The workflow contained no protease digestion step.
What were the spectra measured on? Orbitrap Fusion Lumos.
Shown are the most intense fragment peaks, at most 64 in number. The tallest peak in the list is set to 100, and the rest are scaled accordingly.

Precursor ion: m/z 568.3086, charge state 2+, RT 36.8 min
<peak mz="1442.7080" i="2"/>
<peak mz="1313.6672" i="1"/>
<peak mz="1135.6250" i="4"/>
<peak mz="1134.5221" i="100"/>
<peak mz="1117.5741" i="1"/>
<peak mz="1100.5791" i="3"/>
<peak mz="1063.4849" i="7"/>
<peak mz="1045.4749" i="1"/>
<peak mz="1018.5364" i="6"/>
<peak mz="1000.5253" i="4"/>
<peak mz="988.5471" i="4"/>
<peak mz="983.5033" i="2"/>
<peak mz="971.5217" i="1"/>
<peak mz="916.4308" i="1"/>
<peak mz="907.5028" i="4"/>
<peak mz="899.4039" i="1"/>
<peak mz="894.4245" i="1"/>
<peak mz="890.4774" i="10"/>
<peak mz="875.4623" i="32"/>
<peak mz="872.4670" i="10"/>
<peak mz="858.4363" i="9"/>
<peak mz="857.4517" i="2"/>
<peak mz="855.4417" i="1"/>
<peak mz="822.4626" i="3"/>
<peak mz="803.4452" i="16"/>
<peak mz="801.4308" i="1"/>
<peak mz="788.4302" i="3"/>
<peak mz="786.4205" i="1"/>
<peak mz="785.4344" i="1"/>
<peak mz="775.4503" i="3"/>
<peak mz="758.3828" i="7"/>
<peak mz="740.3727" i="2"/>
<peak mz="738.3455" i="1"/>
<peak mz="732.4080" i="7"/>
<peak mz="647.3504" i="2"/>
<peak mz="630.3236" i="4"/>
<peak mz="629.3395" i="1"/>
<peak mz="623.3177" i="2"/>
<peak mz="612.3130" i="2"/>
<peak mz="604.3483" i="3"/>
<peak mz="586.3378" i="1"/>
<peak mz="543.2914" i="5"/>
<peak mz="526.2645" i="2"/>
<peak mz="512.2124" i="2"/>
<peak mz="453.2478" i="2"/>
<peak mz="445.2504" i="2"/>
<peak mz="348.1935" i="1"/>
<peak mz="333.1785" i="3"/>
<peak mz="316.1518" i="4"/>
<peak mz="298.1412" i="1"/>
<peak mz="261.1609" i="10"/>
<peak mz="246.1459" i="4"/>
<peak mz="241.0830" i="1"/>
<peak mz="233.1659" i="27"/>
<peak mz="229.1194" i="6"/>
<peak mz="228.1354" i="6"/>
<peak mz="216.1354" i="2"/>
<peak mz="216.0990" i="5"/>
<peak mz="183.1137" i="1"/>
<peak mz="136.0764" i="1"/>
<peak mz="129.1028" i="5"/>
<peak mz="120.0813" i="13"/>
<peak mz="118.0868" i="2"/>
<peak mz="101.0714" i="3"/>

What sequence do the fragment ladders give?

With a charge of 2+, the precursor at m/z 568.3086 amounts to 1134.603 Da as a neutral molecule.

Starting from water plus a proton (19.018), the y series reads from the C-terminus:
y1 118.0868: +99.0690 = V
y2 246.1459: +128.0591 = Q
y3 333.1785: +87.0326 = S
y? 788.4302: +455.2517 = an unresolved gap
y? 875.4623: +87.0321 = S
y? 988.5471: +113.0848 = L/I
From the final y ion to the full peptide (MH+): 147.06 = F

b ladder (N-terminus first), start = proton (1.007):
b2 261.1609: +260.1536 = a gap that fits F + L/I (order open)
b3 348.1935: +87.0326 = S
b5 604.3483: +256.1548 = a gap that fits K + Q (order open)
b6 732.4080: +128.0597 = Q
b7 803.4452: +71.0372 = A
b8 890.4774: +87.0322 = S
b9 1018.5364: +128.0590 = Q
The whole peptide (MH+ - H2O) lies 99.06 above the last b ion, matching V

These singly charged ions give only part of the sequence: FLS{256.1548}QASQV. Any L could be I.

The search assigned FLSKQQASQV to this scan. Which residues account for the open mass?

- KQ: calculated 256.154, observed 256.1548
Total: 1134.603 Da calculated, 1134.603 Da from the precursor.

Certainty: high, 99%
Ions assigned:
- 875.4623: y8+
- 233.1659: a2+
- 803.4452: b7+
- 120.0813: Imm-F
- 261.1609: b2+
- 872.4670: b8-H2O+
- 890.4774: b8+
- 858.4363: y8-NH3+
- 732.4080: b6+
- 228.1354: y2-H2O+
- 1018.5364: b9+
- 229.1194: y2-NH3+
- 216.0990: SQ internal
- 246.1459: y2+
- 316.1518: y3-NH3+
- 988.5471: y9+
- 1000.5253: b9-H2O+
- 101.0714: Imm-Q
- 788.4302: y7+
- 775.4503: a7+
- 604.3483: b5+
- 333.1785: y3+
- 216.1354: SK internal
- 857.4517: y8-H2O+
- 118.0868: y1+
- 348.1935: b3+
- 586.3378: b5-H2O+
- 971.5217: y9-NH3+
- 786.4205: b7-NH3+
- 785.4344: b7-H2O+